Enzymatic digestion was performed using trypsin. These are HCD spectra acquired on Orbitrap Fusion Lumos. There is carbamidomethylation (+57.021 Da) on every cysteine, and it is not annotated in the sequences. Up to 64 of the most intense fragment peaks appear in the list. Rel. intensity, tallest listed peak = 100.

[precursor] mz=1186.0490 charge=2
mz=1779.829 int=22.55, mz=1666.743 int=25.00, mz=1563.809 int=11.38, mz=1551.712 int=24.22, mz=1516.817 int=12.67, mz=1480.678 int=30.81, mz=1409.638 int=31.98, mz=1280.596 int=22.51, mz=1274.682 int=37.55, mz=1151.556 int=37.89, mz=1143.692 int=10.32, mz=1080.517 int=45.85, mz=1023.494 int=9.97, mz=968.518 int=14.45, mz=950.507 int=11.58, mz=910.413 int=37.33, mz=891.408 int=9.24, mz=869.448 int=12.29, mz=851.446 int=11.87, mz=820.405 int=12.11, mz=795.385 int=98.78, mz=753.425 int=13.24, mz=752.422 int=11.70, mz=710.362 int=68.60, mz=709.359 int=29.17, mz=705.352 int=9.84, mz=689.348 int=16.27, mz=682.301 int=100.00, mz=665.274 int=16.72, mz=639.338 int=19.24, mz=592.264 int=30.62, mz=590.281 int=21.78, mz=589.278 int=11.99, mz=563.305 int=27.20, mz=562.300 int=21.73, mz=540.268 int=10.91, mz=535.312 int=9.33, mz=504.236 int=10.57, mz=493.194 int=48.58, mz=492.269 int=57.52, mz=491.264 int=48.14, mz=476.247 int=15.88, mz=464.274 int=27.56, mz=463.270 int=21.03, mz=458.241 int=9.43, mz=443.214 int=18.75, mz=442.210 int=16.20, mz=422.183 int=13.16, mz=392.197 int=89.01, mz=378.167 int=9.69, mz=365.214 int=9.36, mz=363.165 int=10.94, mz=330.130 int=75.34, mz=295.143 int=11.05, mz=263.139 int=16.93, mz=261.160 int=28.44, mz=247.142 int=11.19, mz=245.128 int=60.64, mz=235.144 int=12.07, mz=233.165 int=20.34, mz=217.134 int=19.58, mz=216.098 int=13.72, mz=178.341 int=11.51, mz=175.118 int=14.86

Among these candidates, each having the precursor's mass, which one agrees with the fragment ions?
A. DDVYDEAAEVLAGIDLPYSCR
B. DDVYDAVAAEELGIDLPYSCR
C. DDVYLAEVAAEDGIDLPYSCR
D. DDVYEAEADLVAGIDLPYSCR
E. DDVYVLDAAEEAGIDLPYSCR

Best fit: E
Totals of matched b and y ions: 11 for A, 9 for B, 9 for C, 10 for D and 19 for E.

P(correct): 99%
Interpreted peaks: 175.118 (y1 +R), 422.183 (y3 +SC), 682.301 (y5 +PY), 795.385 (y6 +L), 910.413 (y7 +D), 1023.494 (y8 +I), 1080.517 (y9 +G), 1151.556 (y10 +A), 1280.596 (y11 +E), 1409.638 (y12 +E), 1480.678 (y13 +A), 1551.712 (y14 +A), 1666.743 (y15 +D), 1779.829 (y16 +L), 330.130 (b3 +DDV), 493.194 (b4 +Y), 592.264 (b5 +V), 705.352 (b6 +L), 891.408 (b8 +DA), 665.274 (y5-17), 235.144 (int(VY-28)), 263.139 (int(VY)), 378.167 (int(DVY))